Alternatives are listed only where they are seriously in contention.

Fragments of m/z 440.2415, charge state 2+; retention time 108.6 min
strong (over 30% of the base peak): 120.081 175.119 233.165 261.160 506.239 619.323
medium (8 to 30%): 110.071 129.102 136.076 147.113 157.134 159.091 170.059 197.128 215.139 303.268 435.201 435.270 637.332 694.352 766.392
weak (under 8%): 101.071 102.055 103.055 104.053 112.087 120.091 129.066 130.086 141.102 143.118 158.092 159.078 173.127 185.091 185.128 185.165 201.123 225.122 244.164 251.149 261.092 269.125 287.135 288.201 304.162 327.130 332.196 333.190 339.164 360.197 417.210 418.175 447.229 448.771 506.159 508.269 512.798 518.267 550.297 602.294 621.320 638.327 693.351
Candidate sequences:
* LFLAMER	firm
Modifications: none
Calculated mass: 878.4684 Da
Precursor error: +0.0 ppm
Matched intensity: 66%
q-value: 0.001
From protein: Sphingosine kinase 2 (SPHK2, Q9NRA0)
Location: 583-589
Annotation: 175.12 = y(1) | 304.16 = y(2) | 435.20 = y(3) | 506.24 = y(4) | 619.32 = y(5) | 766.39 = y(6) | 261.16 = b(2) | 158.09 = y(1)-17 | 287.14 = y(2)-17 | 418.18 = y(3)-17 | 602.29 = y(5)-17 | 233.17 = a(2) | 157.13 = int LA-28 | 185.13 = int LA | 261.09 = int ME | 332.20 = int FLA | 102.06 = Imm-E | 104.05 = Imm-M | 112.09 = Imm-R-17 | 120.08 = Imm-F

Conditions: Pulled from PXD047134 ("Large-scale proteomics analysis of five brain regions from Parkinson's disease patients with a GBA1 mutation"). Organism: Homo sapiens. The sample: material: brain tissue; clinical group: control. For digestion, trypsin was used. Instrument: Q Exactive HF (fragmentation by HCD).